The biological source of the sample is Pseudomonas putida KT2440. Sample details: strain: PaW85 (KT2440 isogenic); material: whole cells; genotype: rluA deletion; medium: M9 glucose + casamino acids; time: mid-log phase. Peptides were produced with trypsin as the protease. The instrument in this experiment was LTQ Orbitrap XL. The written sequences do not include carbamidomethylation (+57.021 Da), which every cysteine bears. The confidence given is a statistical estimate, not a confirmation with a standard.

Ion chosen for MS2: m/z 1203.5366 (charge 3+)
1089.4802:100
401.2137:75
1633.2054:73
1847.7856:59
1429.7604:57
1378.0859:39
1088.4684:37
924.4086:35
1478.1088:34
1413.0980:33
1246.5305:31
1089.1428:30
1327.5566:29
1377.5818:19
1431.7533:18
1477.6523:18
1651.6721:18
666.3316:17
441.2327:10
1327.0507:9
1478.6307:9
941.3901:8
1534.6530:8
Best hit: VLMPTLEATCSLDLGCPVEEFSAFCDQHPER, high
Calculated monoisotopic mass: 3607.6092 Da
Precursor error: -5.9 ppm
Explained intensity: 80%
Bond coverage: 13 of 30
Taxon: Pseudomonas putida
Fragment matches:
401.2137,y3
441.2327,int. PTLE
666.3316,y5
924.4086,y15^2+
941.3901,y7
1088.4684,y8
1089.1428,y28^3+
1089.4802,y18^2+
1246.5305,y10
1327.0507,y22^2+
1377.5818,y23^2+
1378.0859,y23^2+ isotope
1413.0980,y24^2+
1477.6523,y25^2+
1633.2054,y28^2+
1651.6721,y13
1847.7856,y15